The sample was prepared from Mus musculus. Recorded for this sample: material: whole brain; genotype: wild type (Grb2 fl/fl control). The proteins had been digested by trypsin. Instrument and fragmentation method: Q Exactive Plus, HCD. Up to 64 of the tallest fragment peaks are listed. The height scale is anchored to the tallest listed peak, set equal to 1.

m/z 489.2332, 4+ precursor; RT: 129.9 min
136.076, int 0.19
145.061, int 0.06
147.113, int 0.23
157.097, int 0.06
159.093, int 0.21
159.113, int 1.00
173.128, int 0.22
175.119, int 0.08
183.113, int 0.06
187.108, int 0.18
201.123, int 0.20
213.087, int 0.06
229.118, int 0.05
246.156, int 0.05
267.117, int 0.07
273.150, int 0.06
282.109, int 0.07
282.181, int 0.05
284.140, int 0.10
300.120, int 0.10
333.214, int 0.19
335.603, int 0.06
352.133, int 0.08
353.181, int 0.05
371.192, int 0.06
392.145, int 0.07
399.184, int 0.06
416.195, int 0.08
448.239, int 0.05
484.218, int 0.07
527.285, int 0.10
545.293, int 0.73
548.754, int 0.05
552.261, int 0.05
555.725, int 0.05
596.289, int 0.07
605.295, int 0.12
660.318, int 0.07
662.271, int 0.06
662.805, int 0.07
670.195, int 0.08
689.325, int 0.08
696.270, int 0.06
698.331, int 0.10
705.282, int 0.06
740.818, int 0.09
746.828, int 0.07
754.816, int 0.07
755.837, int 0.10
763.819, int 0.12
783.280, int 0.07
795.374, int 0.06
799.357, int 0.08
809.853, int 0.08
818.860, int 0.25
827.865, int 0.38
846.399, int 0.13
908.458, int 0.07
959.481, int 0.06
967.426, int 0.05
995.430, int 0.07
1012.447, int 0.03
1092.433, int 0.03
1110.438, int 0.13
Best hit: ISVGSDADLVIWDPDSVK, carrying a calcium ion in place of two protons (+37.947 Da) at an undetermined site
Confidence: very likely, 90%
Protein: Dihydropyrimidinase-related protein 2 (Dpysl2, O08553)
Protein positions: 401-418
Interpreted peaks: 145.061 internal GS | 147.113 y1 | 157.097 internal VG | 159.093 W immonium | 159.113 internal SV-28 | 173.128 a2 | 183.113 b2-18 | 187.108 internal SV | 201.123 b2 | 213.087 internal DP | 273.150 y5(2+) | 282.109 internal PDS-18 | 282.181 b3-18 | 300.120 internal PDS | 333.214 y3 | 399.184 internal PDSV | 448.239 y4 | 527.285 y5-18 | 545.293 y5 | 660.318 y6 | 662.805 y11(2+) | 689.325 y12-18(2+) | 698.331 y12(2+) | 746.828 y13-18(2+) | 755.837 y13(2+) | 783.280 b8 | 799.357 y14(2+) | 818.860 y15-18(2+) | 827.865 y15(2+) | 846.399 y7 | 959.481 y8 | 995.430 b10